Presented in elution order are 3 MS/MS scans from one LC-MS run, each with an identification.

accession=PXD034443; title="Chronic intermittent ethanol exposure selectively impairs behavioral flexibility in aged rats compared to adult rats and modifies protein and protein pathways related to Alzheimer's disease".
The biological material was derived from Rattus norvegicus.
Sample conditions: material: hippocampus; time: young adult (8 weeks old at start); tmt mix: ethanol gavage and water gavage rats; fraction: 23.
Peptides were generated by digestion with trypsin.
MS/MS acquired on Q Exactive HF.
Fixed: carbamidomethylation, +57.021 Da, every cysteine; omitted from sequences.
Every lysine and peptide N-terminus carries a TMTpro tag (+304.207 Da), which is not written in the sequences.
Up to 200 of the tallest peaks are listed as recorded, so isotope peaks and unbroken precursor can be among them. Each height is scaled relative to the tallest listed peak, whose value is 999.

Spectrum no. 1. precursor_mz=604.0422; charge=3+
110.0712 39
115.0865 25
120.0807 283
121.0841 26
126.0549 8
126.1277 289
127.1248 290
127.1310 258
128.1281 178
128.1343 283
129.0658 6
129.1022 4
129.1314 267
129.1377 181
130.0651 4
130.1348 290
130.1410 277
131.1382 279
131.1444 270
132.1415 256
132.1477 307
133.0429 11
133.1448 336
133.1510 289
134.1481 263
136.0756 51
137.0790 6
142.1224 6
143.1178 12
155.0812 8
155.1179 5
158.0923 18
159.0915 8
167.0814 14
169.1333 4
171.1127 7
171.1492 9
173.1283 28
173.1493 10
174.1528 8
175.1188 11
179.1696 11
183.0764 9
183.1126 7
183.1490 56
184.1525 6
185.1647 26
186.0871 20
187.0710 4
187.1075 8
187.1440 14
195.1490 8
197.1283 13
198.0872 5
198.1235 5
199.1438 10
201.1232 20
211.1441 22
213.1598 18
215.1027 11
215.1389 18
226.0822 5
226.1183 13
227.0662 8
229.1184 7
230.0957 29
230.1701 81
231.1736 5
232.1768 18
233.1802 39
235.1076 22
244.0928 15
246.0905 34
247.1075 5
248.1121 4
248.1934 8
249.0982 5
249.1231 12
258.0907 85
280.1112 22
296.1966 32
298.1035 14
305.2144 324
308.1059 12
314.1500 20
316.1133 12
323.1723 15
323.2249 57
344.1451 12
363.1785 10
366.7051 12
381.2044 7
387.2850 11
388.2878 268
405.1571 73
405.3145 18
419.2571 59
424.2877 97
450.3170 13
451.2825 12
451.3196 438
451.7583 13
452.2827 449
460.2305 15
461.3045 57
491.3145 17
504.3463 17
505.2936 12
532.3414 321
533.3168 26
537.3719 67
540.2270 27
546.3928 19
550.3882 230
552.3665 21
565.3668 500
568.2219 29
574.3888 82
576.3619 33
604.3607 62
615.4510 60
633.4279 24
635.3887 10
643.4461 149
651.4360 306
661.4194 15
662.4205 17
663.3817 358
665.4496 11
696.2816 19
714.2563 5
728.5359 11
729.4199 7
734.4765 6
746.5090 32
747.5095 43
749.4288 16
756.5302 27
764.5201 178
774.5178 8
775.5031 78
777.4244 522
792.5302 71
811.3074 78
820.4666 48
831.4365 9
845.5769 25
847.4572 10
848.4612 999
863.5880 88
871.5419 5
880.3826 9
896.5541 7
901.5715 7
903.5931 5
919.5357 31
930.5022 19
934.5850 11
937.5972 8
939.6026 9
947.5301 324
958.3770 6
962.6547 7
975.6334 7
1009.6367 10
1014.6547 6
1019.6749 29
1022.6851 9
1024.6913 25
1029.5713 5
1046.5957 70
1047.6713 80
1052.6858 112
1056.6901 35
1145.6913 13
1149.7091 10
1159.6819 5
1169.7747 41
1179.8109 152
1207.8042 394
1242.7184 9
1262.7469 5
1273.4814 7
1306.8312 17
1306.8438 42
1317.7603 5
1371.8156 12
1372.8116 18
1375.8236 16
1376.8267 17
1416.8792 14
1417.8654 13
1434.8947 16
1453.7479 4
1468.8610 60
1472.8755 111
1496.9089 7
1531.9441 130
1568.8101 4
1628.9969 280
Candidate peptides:
1. NLMNAVVLTVK | 0.99
Annotated peaks: 126.1277 is reporter ion, 127.1248 is reporter ion, 127.1310 is reporter ion, 128.1281 is reporter ion, 128.1343 is reporter ion, 129.1314 is reporter ion, 129.1377 is reporter ion, 130.1348 is reporter ion, 130.1410 is reporter ion, 131.1382 is reporter ion, 131.1444 is reporter ion, 132.1415 is reporter ion, 132.1477 is reporter ion, 133.1448 is reporter ion, 133.1510 is reporter ion, 134.1481 is reporter ion, 143.1178 is int. AV-CO, 158.0923 is int. NA-CO, 171.1127 is int. AV, 171.1492 is int. VV-CO, 173.1283 is int. TV-CO, 183.1126 is int. TV-H2O, 185.1647 is int. VL-CO, 186.0871 is int. NA, 187.1440 is int. LT-CO, 197.1283 is int. LT-H2O, 199.1438 is int. VV, 201.1232 is int. TV, 213.1598 is int. VL, 215.1389 is int. LT, 246.0905 is int. MN, 305.2144 is cleaved tag, 419.2571 is b1, 451.3196 is y1, 504.3463 is a2, 532.3414 is b2, 550.3882 is y2, 565.3668 is y8-H2O^2, 633.4279 is y3-H2O, 635.3887 is a3, 651.4360 is y3, 663.3817 is b3, 746.5090 is y4-H2O, 749.4288 is a4, 764.5201 is y4, 777.4244 is b4, 820.4666 is a5, 831.4365 is b5-NH3, 845.5769 is y5-H2O, 848.4612 is b5, 863.5880 is y5, 919.5357 is a6, 930.5022 is b6-NH3, 947.5301 is b6, 962.6547 is y6, 1029.5713 is b7-NH3, 1046.5957 is b7, 1159.6819 is b8, 1242.7184 is b9-H2O

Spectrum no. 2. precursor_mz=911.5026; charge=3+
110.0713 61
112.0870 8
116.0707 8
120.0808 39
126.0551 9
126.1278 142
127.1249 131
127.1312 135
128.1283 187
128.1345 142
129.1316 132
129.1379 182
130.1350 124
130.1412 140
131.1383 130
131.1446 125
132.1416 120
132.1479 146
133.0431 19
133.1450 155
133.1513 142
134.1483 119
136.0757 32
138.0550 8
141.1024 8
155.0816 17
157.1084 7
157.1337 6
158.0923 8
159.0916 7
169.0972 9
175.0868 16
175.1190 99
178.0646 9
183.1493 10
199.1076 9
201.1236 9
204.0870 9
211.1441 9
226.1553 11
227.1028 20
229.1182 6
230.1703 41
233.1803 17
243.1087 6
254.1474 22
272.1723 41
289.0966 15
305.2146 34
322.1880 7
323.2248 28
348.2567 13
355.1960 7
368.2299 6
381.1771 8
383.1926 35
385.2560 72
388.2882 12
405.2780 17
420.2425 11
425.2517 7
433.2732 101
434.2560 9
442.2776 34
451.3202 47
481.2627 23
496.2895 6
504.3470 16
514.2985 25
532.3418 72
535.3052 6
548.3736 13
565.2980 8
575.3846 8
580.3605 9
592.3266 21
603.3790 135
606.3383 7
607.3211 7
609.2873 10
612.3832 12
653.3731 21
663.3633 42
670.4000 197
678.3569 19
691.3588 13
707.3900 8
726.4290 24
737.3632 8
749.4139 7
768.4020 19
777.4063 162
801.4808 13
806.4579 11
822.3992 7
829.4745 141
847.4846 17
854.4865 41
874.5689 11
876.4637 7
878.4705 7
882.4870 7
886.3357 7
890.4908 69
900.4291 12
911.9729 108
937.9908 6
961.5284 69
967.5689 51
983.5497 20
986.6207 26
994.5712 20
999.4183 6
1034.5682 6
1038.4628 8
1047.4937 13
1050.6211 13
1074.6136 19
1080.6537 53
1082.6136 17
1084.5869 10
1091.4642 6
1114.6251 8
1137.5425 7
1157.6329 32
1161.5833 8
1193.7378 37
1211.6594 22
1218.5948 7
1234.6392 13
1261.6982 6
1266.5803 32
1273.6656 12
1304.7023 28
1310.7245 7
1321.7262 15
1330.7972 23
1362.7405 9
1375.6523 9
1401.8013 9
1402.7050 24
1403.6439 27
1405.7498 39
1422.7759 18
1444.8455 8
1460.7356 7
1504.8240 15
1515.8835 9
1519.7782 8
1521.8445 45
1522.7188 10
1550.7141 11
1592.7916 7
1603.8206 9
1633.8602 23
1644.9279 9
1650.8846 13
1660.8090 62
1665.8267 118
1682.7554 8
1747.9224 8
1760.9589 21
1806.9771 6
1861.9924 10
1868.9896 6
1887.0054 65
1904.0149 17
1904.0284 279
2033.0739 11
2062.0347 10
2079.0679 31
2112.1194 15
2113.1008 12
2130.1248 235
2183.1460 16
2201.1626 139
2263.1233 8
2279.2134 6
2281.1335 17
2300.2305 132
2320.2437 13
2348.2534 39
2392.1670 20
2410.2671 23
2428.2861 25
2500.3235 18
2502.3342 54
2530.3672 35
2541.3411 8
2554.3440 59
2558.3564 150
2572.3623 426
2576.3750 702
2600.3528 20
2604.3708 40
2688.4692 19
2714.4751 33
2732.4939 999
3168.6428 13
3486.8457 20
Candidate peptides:
1. QVAPEPGVEVTFYLLDREPLR | 0.99
Annotated peaks: 112.0870 is imm(R-NH3), 120.0808 is imm(F), 126.1278 is reporter ion, 127.1249 is reporter ion, 127.1312 is reporter ion, 128.1283 is reporter ion, 128.1345 is reporter ion, 129.1316 is reporter ion, 129.1379 is reporter ion, 130.1350 is reporter ion, 130.1412 is reporter ion, 131.1383 is reporter ion, 131.1446 is reporter ion, 132.1416 is reporter ion, 132.1479 is reporter ion, 133.1450 is reporter ion, 133.1513 is reporter ion, 134.1483 is reporter ion, 136.0757 is imm(Y), 157.1084 is y1-H2O, 158.0923 is y1-NH3, 175.1190 is y1, 305.2146 is cleaved tag, 368.2299 is y3-NH3, 381.1771 is int. PEPG, 383.1926 is int. EPGV, 385.2560 is y3, 405.2780 is a1, 433.2732 is b1, 496.2895 is y4-H2O, 504.3470 is a2, 514.2985 is y4, 532.3418 is b2, 575.3846 is a3, 603.3790 is b3, 609.2873 is int. PEPGVE, 653.3731 is y5-NH3, 670.4000 is y5, 768.4020 is y6-NH3, 801.4808 is a5, 829.4745 is b5, 983.5497 is b7, 994.5712 is y8-NH3, 1082.6136 is b8, 1157.6329 is y9-NH3, 1211.6594 is b9, 1304.7023 is y10-NH3, 1310.7245 is b10, 1321.7262 is y10, 1405.7498 is y11-NH3, 1422.7759 is y11, 1504.8240 is y12-NH3, 1521.8445 is y12, 1633.8602 is y13-NH3, 1650.8846 is y13, 1806.9771 is y15, 1887.0054 is y16-NH3, 1904.0284 is y16, 2033.0739 is y17, 2112.1194 is y18-H2O, 2130.1248 is y18, 2183.1460 is y19-H2O, 2201.1626 is y19, 2300.2305 is y20, 2320.2437 is a18, 2348.2534 is b18, 2428.2861 is b19-NH3, 2541.3411 is b20-NH3, 2732.4939 is parent

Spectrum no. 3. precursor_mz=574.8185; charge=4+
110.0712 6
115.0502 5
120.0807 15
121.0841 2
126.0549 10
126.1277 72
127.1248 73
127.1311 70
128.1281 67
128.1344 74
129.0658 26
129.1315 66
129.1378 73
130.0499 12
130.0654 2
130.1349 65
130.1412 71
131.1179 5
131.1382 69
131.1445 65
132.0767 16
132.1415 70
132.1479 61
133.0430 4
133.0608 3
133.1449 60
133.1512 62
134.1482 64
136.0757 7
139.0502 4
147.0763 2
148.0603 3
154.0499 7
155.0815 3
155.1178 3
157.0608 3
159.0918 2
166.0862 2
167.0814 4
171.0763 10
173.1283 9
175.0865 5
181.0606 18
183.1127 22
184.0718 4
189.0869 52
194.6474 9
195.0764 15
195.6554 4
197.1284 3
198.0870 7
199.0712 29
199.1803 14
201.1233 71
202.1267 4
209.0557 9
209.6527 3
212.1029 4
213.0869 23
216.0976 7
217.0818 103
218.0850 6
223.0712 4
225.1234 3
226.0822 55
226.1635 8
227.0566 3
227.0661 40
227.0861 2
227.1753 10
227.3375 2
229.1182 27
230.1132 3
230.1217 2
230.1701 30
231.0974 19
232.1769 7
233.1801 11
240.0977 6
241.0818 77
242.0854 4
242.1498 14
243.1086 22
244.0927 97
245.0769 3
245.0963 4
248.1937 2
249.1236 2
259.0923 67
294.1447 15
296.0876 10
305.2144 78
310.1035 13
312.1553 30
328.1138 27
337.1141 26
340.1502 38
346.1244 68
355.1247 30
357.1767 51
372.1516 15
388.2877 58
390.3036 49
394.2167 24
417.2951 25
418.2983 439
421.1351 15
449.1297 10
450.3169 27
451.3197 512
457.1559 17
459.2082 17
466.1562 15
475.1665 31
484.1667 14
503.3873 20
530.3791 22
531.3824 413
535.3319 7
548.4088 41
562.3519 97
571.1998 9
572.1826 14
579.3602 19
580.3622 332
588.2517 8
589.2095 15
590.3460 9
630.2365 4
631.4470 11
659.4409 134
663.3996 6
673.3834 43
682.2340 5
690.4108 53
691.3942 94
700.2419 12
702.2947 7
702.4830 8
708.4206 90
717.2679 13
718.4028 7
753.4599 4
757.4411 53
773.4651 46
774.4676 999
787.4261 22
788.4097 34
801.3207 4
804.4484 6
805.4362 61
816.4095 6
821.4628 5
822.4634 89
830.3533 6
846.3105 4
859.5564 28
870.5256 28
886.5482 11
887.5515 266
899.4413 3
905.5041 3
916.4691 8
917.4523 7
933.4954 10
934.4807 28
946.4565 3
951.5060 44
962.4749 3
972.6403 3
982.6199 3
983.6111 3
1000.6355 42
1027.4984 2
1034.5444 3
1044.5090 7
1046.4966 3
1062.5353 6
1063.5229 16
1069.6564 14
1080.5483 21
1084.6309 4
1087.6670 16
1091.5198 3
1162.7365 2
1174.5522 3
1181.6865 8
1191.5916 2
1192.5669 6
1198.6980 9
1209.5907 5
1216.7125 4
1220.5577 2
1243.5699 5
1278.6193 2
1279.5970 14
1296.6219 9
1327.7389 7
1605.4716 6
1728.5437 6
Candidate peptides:
1. LLQDLLSEEENQEK | 0.99
Annotated peaks: 126.1277 is reporter ion, 127.1248 is reporter ion, 127.1311 is reporter ion, 128.1281 is reporter ion, 128.1344 is reporter ion, 129.1315 is reporter ion, 129.1378 is reporter ion, 130.1349 is reporter ion, 130.1412 is reporter ion, 131.1382 is reporter ion, 131.1445 is reporter ion, 132.1415 is reporter ion, 132.1479 is reporter ion, 133.1449 is reporter ion, 133.1512 is reporter ion, 134.1482 is reporter ion, 173.1283 is int. LS-CO, 183.1127 is int. LS-H2O, 189.0869 is int. SE-CO, 199.0712 is int. SE-H2O, 199.1803 is int. LL-CO, 201.1233 is int. LS, 202.1267 is int. LS isotope, 216.0976 is int. QD-CO, 217.0818 is int. SE, 218.0850 is int. SE isotope, 226.1635 is y1^2, 227.1753 is int. LL, 229.1182 is int. DL, 230.1217 is int. DL isotope, 231.0974 is int. EE-CO, 241.0818 is int. EE-H2O, 242.0854 is int. EE-H2O isotope, 242.1498 is int. LQ, 243.1086 is int. NQ, 244.0927 is int. QD, 245.0963 is int. QD isotope, 259.0923 is int. EE, 305.2144 is cleaved tag, 328.1138 is int. SEE-H2O, 346.1244 is int. SEE, 357.1767 is int. LQD, 372.1516 is int. ENQ, 390.3036 is a1, 418.2983 is b1, 451.3197 is y1, 459.2082 is int. LSEE, 475.1665 is int. SEEE, 503.3873 is a2, 531.3824 is b2, 562.3519 is y2-H2O, 580.3622 is y2, 631.4470 is a3, 659.4409 is b3, 690.4108 is y3-H2O, 691.3942 is y3-NH3, 708.4206 is y3, 757.4411 is b4-NH3, 774.4676 is b4, 804.4484 is y4-H2O, 805.4362 is y4-NH3, 822.4634 is y4, 859.5564 is a5, 870.5256 is b5-NH3, 887.5515 is b5, 933.4954 is y5-H2O, 934.4807 is y5-NH3, 951.5060 is y5, 972.6403 is a6, 982.6199 is b6-H2O, 983.6111 is b6-NH3, 1000.6355 is b6, 1062.5353 is y6-H2O, 1063.5229 is y6-NH3, 1069.6564 is b7-H2O, 1080.5483 is y6, 1087.6670 is b7, 1192.5669 is y7-NH3, 1198.6980 is b8-H2O, 1209.5907 is y7, 1216.7125 is b8, 1278.6193 is y8-H2O, 1279.5970 is y8-NH3, 1296.6219 is y8, 1327.7389 is b9-H2O